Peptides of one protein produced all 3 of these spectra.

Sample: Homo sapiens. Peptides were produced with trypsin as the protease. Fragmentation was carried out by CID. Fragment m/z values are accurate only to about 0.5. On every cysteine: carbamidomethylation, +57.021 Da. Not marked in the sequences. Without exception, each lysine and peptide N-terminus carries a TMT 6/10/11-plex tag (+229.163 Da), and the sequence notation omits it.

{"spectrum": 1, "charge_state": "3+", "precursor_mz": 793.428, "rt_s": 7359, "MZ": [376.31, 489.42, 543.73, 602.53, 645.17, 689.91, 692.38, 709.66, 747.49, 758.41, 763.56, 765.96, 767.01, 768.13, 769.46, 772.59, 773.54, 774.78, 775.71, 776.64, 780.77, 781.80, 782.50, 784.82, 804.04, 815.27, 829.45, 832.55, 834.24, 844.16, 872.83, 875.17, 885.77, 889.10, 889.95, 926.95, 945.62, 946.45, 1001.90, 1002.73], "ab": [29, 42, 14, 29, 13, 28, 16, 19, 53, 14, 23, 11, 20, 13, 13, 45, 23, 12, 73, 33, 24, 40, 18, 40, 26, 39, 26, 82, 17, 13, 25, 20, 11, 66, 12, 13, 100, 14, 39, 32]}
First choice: DMTDISHGYEDLGLLLK
Probability correct: 99%
Other contenders: n/a
Annotated peaks: 376.31 y1; 489.42 y2; 543.73 b8^2; 602.53 y3; 689.91 b10^2; 692.38 b4; 747.49 b11^2; 772.59 y5; 773.54 y5 isotope; 804.04 b12^2; 832.55 b13^2; 844.16 y13^2; 885.77 y6; 889.10 b14^2; 945.62 b15^2; 1001.90 b16^2

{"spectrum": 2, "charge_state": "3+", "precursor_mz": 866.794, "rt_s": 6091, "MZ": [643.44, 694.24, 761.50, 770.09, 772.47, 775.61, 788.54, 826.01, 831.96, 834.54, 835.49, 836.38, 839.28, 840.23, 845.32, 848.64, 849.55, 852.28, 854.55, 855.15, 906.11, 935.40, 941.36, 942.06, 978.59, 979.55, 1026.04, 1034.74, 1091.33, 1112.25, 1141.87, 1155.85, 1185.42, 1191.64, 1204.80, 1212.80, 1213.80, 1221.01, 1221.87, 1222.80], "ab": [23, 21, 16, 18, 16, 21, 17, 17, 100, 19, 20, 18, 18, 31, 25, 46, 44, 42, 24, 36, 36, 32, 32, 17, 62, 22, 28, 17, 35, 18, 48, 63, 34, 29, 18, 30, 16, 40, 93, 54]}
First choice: STLQENTGMWLLPVRPQEGGR
Probability correct: 99%
Other contenders: n/a
Annotated peaks: 643.44 y6; 770.09 y13^2; 788.54 b5; 906.11 y16^2; 978.59 b15^2; 1034.74 y18^2; 1091.33 y19^2 or b17^2; 1141.87 y20^2; 1155.85 b18^2; 1191.64 b9; 1212.80 b20^2; 1221.87 y11; 1222.80 y11 isotope

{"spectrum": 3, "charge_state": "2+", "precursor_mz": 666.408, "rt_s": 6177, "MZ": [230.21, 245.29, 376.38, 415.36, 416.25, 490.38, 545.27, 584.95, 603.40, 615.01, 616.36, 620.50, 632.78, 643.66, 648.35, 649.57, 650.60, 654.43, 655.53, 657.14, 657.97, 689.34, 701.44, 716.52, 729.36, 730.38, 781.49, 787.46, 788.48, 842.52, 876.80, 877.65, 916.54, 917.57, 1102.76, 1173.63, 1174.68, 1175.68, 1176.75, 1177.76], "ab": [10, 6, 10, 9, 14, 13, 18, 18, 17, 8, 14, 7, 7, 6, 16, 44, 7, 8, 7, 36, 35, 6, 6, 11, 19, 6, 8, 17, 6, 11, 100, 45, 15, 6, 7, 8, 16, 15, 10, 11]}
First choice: WEALLNK
Probability correct: 99%
Other contenders: n/a
Annotated peaks: 376.38 y1; 416.25 b1; 490.38 y2; 545.27 b2; 603.40 y3; 616.36 b3; 657.14 p-18^2; 701.44 a4; 716.52 y4; 729.36 b4; 730.38 b4 isotope; 787.46 y5; 788.48 y5 isotope; 842.52 b5; 916.54 y6; 917.57 y6 isotope

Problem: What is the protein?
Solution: Dystonin (DST, Q03001).